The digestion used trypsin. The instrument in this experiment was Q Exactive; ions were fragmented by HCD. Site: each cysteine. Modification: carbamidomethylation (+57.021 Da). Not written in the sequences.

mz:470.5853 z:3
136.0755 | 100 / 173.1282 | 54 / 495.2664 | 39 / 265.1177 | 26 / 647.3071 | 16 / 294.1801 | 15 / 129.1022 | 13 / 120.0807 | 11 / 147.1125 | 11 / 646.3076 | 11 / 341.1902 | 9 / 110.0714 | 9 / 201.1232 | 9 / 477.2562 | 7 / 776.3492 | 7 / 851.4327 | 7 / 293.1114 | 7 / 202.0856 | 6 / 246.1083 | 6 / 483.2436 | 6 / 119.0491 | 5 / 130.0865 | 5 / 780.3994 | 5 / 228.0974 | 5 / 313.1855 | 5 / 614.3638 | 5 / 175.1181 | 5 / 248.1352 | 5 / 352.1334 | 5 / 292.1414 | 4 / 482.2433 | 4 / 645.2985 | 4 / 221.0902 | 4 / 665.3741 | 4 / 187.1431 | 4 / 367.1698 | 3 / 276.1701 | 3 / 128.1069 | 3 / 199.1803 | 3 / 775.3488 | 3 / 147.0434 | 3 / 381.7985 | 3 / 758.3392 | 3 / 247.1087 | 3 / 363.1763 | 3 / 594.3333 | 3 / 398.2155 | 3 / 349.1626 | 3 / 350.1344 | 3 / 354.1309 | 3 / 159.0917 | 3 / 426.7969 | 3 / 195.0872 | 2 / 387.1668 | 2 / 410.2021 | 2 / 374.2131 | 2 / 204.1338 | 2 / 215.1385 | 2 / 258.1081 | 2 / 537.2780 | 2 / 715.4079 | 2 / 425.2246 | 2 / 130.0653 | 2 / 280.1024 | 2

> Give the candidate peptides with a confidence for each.
SLSGTIADAVPGHGK, almost certain

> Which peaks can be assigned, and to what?
immonium H 110.0714, y1-18 129.1022, y1-17 130.0865, y1 147.1125, a2 173.1282, b2 201.1232, y2 204.1338, internal SGT-18 228.0974, internal SGT 246.1083, y5^2 248.1352, internal ADA 258.1081, internal PGH 292.1414, y3 341.1902, internal PGHG 349.1626, y4 398.2155, y5 495.2664, y6 594.3333, y7 665.3741, y8 780.3994, y9 851.4327

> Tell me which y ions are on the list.
y1, y2, y3, y4, y5, y6, y7, y8 and y9.

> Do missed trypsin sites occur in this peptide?
There are none.

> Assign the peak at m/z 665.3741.
m/z 665.3741 is identified as y7, representing the last 7 residues (AVPGHGK), charge 1+.

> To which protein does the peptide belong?
L-type lectin-like domain-containing protein (BJF96_g3183, A0A2J8FIW8), residues 433 to 447.